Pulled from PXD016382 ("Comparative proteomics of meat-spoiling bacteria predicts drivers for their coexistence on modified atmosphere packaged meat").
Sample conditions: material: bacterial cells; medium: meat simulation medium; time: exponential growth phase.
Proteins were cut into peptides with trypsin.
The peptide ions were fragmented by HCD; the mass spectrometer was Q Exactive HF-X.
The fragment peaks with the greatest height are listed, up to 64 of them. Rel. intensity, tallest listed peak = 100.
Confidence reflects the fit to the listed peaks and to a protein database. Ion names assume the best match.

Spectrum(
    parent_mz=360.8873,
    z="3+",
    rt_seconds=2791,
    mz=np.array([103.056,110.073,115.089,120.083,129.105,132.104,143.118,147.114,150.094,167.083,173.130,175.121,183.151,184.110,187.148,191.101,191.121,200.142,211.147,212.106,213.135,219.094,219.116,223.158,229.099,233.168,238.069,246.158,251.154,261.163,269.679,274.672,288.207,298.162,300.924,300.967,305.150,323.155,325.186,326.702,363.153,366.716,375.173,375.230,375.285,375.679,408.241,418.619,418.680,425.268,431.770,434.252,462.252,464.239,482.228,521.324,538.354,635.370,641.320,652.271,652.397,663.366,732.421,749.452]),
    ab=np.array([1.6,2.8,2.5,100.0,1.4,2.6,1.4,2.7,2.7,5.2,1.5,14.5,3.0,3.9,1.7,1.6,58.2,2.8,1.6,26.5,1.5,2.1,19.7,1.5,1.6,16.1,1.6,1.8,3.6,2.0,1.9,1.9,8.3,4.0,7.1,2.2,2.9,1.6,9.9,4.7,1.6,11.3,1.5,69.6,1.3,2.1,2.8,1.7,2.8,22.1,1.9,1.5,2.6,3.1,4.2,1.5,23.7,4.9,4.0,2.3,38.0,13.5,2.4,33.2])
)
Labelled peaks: y1 at 175.121; y2 at 288.207; y3 at 425.268; y3(2+) at 213.135; y4 at 538.354; y4(2+) at 269.679; y5 at 652.397; y5(2+) at 326.702; y6 at 749.452; y6(2+) at 375.230; y7(2+) at 431.770; b2 at 219.116; y3-NH3 at 408.241; y4-NH3 at 521.324; y5-NH3 at 635.370; y6-NH3 at 732.421; y6-NH3(2+) at 366.716; a2 at 191.121; internal IP-CO at 183.151; internal PN-CO at 184.110; internal IP at 211.147; internal PN at 212.106; internal IH-CO at 223.158; internal FI-CO at 233.168; internal IH at 251.154; internal FI at 261.163; internal PNIH at 462.252; Imm-H at 110.073; Imm-F at 120.083
Proposed peptide: AFIPNIHIR
Match probability: 0.99
Calculated monoisotopic mass: 1079.6240 Da; Precursor error: +14.8 ppm; Intensity explained: 82%; Cleavages seen: 7 of 8; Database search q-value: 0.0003; Residues the ladder does not order: A1-F2